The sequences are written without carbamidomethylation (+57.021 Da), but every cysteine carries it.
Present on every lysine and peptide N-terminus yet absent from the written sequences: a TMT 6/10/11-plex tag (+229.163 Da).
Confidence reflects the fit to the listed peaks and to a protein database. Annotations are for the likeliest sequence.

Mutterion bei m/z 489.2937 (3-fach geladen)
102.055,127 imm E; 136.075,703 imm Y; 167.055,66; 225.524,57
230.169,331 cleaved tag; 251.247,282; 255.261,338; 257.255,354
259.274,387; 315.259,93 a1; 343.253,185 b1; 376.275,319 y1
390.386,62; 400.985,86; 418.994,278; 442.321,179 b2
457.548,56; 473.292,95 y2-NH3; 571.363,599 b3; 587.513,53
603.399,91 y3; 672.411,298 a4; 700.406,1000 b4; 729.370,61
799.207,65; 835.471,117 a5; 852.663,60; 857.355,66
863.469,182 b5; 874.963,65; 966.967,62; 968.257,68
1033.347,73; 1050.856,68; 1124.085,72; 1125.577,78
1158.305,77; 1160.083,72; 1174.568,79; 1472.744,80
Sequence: LVEEYLNK
Posterior probability: 99%
PTMs: only the fixed ones | Formula: C62[13C]8H114N12[15N]2O19 | Explained intensity: 58% | Cleavages seen: 6 of 7 | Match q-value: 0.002

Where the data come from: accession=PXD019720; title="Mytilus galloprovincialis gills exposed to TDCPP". Organism(s): Mytilus galloprovincialis. Sample details: run type: fraction series; material: gills; mixed conditions: control, solvent control (acetone) and TDCPP 10 µg/L at 7 and 28 days; extract: high pH reversed-phase peptide fraction; fraction: fraction 5. Digest: trypsin. MS/MS acquired on LTQ Orbitrap Elite.